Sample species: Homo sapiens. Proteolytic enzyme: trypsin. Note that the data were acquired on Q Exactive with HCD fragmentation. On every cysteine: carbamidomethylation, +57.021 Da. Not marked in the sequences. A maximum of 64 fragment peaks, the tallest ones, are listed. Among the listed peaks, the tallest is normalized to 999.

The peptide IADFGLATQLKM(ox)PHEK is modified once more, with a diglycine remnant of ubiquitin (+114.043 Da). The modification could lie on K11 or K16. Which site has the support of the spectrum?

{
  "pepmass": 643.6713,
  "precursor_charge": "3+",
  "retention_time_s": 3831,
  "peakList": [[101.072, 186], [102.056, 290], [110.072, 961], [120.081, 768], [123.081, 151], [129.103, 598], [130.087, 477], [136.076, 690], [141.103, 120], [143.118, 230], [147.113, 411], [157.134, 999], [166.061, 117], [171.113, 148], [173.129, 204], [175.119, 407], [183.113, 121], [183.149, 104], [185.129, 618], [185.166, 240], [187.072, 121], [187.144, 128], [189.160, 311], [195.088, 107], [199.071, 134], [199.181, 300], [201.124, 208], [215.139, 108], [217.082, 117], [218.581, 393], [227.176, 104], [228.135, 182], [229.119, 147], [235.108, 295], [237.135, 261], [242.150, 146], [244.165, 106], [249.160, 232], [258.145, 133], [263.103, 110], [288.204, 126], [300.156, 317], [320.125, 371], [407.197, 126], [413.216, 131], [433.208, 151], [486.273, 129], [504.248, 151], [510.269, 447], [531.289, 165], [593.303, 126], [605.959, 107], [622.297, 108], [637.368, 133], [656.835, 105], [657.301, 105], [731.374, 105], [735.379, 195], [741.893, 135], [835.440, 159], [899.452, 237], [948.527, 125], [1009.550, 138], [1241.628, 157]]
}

With the modification at K11, the peptide reads IADFGLATQLK(gg)M(ox)PHEK. The modification must be on K11, not on K16, to fit y1 at 147.113, y3 at 413.216 and y4 at 510.269.

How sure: 99%
Annotated peaks:
* 147.113 = y1
* 413.216 = y3
* 510.269 = y4
* 657.301 = y5
* 899.452 = y6
* 1241.628 = y9
* 656.835 = y10++
* 741.893 = y12++
* 185.129 = b2
* 300.156 = b3
* 504.248 = b5
* 129.103 = y1-H2O
* 130.087 = y1-NH3
* 258.145 = y2-H2O
* 593.303 = y5-CH4SO
* 835.440 = y6-CH4SO
* 948.527 = y7-CH4SO
* 157.134 = a2
* 242.150 = int(GLA)
* 320.125 = int(DFG)
* 433.208 = int(DFGL)
* 101.072 = imm. Q
* 102.056 = imm. E
* 110.072 = imm. H
* 120.081 = imm. F